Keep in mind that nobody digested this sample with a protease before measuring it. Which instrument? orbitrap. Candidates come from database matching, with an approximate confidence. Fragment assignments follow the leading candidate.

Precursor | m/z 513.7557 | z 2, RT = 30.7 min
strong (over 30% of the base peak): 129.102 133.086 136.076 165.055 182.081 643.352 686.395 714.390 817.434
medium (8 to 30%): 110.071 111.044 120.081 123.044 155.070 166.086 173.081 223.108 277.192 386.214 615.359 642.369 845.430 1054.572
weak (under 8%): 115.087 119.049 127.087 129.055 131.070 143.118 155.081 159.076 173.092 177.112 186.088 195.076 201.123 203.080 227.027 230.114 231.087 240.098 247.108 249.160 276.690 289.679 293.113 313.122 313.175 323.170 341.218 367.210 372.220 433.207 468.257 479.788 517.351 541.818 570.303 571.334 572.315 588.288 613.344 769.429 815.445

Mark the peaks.
ion	m/z
Imm-Y	136.076
y1+	182.081
b2+	230.114
y2+	313.122
b6-H2O++	313.175
b3+	386.214
b4-NH3+	468.257
b5+	572.315
a6+	615.359
b6+	643.352
a7+	686.395
b7+	714.390
a8+	817.434
b8+	845.430

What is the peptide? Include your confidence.
1. TQRVSAAMY - confident